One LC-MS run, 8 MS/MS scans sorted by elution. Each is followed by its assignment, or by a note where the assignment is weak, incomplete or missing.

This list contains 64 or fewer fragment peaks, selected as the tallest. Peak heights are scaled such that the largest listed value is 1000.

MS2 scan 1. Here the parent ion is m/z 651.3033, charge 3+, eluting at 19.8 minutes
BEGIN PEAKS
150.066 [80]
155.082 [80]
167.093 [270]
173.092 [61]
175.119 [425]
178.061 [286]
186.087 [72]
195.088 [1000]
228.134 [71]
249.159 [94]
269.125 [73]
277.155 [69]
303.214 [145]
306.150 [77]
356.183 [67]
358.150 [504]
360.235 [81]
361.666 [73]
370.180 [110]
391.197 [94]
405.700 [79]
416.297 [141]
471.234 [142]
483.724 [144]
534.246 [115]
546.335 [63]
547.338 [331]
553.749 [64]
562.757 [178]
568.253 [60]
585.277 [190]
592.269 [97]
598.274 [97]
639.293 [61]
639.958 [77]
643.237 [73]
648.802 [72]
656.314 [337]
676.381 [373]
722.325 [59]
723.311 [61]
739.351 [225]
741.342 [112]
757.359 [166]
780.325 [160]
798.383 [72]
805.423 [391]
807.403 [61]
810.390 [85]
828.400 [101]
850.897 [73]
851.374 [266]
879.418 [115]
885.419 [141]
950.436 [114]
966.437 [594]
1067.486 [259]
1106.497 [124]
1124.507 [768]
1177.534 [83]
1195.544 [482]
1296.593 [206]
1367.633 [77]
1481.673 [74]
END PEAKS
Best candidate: unassigned

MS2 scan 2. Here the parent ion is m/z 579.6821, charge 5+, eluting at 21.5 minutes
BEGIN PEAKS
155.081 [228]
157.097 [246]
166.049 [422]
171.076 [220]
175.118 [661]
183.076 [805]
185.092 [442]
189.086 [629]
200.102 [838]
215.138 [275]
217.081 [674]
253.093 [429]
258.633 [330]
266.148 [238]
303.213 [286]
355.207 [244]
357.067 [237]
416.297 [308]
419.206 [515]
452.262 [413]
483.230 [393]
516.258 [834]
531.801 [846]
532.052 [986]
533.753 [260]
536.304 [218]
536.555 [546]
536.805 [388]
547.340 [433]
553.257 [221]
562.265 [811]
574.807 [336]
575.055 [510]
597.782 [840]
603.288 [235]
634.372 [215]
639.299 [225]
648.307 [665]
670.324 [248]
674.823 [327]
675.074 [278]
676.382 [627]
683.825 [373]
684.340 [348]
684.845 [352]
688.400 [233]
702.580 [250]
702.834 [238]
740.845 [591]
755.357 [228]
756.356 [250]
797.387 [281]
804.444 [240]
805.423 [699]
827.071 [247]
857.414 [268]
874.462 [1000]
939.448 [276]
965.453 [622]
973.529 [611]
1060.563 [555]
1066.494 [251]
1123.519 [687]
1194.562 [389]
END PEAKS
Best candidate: AQAETGEIKGH(+15.99)YLNATAGTC(+57.02)EEMIKR (confidence 0.55)
Marked peaks: 175.12 y1, 183.08 b2-NH3, 200.10 b2, 303.21 y2, 416.30 y3, 452.26 internal-IKGH(+15.99), 483.23 y7 2+, 533.75 y8 2+, 547.34 y4, 553.26 y9-H2O 2+, 562.27 y9 2+, 597.78 y10 2+, 639.30 y11-H2O 2+, 648.31 y11 2+, 674.82 y12-H2O 2+, 676.38 y5, 683.83 y12 2+, 740.85 y13 2+, 756.36 b14-NH3 2+, 797.39 y14 2+, 805.42 y6, 965.45 y7, 1066.49 y8, 1123.52 y9, 1194.56 y10

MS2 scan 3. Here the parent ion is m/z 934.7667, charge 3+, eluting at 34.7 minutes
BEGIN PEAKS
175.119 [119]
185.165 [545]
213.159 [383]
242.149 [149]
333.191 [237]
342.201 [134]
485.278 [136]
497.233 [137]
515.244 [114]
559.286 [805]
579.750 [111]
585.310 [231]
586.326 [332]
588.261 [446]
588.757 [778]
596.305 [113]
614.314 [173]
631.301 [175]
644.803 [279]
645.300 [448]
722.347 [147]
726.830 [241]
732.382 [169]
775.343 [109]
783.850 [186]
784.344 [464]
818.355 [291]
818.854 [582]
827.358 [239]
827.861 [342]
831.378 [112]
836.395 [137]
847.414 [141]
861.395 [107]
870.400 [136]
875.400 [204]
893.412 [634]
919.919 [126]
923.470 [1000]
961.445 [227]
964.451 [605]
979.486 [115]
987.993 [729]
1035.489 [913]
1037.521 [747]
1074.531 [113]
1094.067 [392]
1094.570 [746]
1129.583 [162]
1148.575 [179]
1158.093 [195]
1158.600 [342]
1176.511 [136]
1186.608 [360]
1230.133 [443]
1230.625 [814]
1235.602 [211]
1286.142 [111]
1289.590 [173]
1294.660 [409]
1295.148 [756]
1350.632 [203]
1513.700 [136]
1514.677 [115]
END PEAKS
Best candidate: VGGANHSHATQ(+0.98)DLYDSIAAGNYPEWK (confidence 0.70); VGGAN(+0.98)HSHATQDLYDSIAAGNYPEWK (confidence 0.20)
Marked peaks (first sequence): 333.19 y2, 559.29 y4, 579.75 b12-H2O 2+, 588.76 b12 2+, 645.30 b13 2+, 722.35 y5, 726.83 b14 2+, 775.34 b15-H2O 2+, 784.34 b15 2+, 818.85 b16-H2O 2+, 827.86 b16 2+, 831.38 b9, 836.40 y6, 875.40 y7-H2O, 893.41 y7, 919.92 b18 2+, 964.45 y8, 1035.49 y9, 1148.58 y10, 1176.51 b12, 1235.60 y11, 1289.59 b13, 1350.63 y12, 1513.70 y13

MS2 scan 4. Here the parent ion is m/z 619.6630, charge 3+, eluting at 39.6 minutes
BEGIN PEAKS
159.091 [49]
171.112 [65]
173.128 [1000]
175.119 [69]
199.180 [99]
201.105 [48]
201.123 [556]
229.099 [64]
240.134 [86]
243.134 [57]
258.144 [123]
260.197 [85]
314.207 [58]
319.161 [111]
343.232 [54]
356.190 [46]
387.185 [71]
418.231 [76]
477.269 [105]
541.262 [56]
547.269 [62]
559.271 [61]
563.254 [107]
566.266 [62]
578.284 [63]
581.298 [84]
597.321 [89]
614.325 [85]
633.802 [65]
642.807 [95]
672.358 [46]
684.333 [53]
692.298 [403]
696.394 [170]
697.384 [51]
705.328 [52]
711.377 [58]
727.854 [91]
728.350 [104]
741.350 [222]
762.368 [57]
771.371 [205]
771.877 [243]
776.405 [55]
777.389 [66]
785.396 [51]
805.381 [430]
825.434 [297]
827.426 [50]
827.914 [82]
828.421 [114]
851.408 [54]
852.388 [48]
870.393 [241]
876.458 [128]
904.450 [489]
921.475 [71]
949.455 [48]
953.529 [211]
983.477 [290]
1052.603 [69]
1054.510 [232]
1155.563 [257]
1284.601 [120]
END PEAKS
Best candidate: (+57.02)-ARYDEIVKEVSSYLK (confidence 0.50); ARYD(+57.02)EIVKEVSSYLK (confidence 0.10)
Marked peaks (first sequence): 260.20 y2, 477.27 y8 2+, 563.25 b4, 581.30 b9 2+, 597.32 y5, 692.30 b5, 696.39 y6, 777.39 a6, 805.38 b6, 825.43 y7, 876.46 a7, 904.45 b7, 953.53 y8, 1052.60 y9

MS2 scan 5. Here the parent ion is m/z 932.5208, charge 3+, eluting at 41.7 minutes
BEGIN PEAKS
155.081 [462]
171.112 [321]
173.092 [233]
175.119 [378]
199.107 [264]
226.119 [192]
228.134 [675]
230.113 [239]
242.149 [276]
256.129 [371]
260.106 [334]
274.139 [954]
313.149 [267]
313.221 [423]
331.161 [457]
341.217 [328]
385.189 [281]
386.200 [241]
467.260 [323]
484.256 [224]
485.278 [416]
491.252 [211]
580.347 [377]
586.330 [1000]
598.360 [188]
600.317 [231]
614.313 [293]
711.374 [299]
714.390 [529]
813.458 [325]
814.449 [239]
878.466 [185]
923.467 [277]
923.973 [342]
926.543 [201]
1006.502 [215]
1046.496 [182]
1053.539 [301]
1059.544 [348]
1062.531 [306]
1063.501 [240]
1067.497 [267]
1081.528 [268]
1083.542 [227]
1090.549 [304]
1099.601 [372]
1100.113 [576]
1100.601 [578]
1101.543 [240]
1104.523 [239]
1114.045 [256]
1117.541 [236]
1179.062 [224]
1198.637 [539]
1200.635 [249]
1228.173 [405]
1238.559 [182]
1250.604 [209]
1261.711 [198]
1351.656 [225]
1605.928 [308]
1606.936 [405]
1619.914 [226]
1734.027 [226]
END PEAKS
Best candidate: IGGIGTVPVGRVETGVLKPGMVVTFGPTG (confidence 0.90)
Share of listed intensity explained: 34%
Bond coverage: 8 of 28
Order not fixed by the main ion series: I1-G2, G5-V7, P8-L17, P19-F25, P27-G29
Marked peaks: 171.11 b2, 228.13 b3, 256.13 y3-H2O, 274.14 y3, 313.15 y4-H2O, 313.22 a4, 331.16 y4, 341.22 b4, 385.19 internal-PGMV, 484.26 internal-PGMVV, 580.35 b7-H2O, 598.36 b7, 1062.53 y11, 1099.60 y22 2+, 1228.17 y25 2+, 1261.71 b26 2+, 1605.93 b17, 1606.94 b17 M+1, 1734.03 b18

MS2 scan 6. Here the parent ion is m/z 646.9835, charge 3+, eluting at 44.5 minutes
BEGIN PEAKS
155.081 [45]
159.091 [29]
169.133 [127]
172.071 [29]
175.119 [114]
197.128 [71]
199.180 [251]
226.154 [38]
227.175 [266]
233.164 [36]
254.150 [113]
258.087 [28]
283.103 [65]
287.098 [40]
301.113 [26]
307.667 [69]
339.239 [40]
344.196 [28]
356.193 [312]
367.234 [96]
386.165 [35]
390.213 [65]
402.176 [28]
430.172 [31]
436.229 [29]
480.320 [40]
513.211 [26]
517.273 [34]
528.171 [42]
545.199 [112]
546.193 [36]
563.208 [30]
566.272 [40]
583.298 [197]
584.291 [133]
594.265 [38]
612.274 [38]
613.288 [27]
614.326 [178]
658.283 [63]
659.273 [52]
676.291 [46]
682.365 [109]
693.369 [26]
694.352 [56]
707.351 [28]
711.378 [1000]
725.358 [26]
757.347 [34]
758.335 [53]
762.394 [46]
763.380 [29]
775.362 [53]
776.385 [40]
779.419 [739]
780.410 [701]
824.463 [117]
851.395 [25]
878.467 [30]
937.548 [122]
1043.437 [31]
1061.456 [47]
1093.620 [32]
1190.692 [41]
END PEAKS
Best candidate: EGNFDLVGNN(+0.98)VPVFFNR (confidence 0.50); EGNFDLVGN(+0.98)NVPVFFNR (confidence 0.45)
Marked peaks (first sequence): 175.12 y1, 283.10 b3-H2O, 287.10 internal-GNN(+0.98), 301.11 b3, 344.20 internal-PVF, 386.17 internal-VGNN(+0.98), 390.21 y6 2+, 430.17 b4-H2O, 436.23 y3, 545.20 b5-H2O, 563.21 b5, 566.27 y4-NH3, 583.30 y4, 658.28 b6-H2O, 676.29 b6, 682.37 y5, 757.35 b7-H2O, 758.34 b7-NH3, 762.39 y6-NH3, 775.36 b7, 779.42 y6, 1043.44 b10-H2O, 1061.46 b10

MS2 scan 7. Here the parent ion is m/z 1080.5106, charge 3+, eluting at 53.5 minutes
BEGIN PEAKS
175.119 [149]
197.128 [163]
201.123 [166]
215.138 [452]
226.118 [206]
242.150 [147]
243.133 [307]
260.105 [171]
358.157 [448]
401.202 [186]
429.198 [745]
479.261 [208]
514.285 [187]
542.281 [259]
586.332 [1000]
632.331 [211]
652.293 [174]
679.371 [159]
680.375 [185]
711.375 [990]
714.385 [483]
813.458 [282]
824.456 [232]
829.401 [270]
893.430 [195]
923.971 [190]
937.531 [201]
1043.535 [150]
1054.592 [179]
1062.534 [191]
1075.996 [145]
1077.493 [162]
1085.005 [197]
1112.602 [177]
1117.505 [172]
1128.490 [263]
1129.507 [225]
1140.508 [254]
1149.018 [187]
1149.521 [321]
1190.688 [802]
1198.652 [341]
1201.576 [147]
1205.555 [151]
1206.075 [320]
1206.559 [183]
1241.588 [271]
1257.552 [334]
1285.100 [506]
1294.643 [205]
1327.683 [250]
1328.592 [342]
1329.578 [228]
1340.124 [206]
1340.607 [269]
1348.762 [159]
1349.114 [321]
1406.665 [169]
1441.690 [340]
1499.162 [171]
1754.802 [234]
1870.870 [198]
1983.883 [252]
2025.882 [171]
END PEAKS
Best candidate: IEDAIESAIQWLDANQLAESDEFEDKMK as its M+1 isotope (confidence 0.80); IEDAIESAIQWLDAN(+0.98)QLAESDEFEDKMK (confidence 0.05)
Marked peaks (first sequence): 215.14 a2, 243.13 b2, 358.16 b3, 401.20 a4, 429.20 b4, 514.29 a5, 542.28 b5, 829.40 b8, 1076.00 y18-H2O 2+, 1085.01 y18 2+, 1128.49 y9, 1140.51 y19-NH3 2+, 1149.02 y19 2+, 1149.52 y19 2+ M+1, 1205.56 y20 2+, 1257.55 y10, 1328.59 y11, 1340.12 y23-H2O 2+, 1340.61 y23-NH3 2+, 1349.11 y23 2+, 1754.80 y15

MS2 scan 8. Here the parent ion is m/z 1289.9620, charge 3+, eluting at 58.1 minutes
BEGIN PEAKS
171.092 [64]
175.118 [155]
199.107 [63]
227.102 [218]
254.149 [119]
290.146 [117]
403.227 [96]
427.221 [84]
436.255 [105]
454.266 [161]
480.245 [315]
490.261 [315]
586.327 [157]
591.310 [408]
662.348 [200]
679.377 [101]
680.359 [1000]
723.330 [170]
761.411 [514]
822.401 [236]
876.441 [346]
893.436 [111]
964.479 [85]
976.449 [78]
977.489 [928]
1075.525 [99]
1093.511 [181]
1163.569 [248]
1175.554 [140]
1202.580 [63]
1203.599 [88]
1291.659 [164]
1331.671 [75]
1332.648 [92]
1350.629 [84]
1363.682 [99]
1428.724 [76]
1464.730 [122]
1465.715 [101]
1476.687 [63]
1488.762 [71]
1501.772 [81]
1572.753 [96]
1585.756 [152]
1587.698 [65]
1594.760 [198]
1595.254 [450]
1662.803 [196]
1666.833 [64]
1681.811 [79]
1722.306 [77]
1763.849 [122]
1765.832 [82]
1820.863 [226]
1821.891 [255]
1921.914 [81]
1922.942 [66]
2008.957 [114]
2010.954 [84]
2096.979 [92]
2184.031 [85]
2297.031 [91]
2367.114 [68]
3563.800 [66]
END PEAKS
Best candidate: VTPQ(+0.98)PGVPPEEAGAAVAAESSTGIWTTVWTDGLTSLDR (confidence 0.85)
Share of listed intensity explained: 59%
Bond coverage: 14 of 37
Order not fixed by the main ion series: V1-Q4, P5-V7, P8-A12, G13-W25, T27-V28, G32-L33
Marked peaks: 175.12 y1, 199.11 internal-TP, 227.10 internal-PQ(+0.98), 254.15 internal-PGV, 290.15 y2, 403.23 y3, 427.22 b4, 480.25 y9-H2O 2+, 490.26 y4, 591.31 y5, 662.35 b7-H2O, 680.36 b7, 761.41 y7, 876.44 y8, 977.49 y9, 1163.57 y10, 1175.55 y22-NH3 2+, 1203.60 b12, 1363.68 y12, 1464.73 y13, 1585.76 y31-H2O 2+, 1594.76 y31 2+, 1595.25 y31 2+ M+1

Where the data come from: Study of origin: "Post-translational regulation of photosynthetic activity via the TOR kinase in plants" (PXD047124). Organism: Nicotiana benthamiana. Sample details: material: leaf; treatment: vehicle (DMSO). The protease here was trypsin. Recorded with HCD fragmentation (instrument: Q Exactive).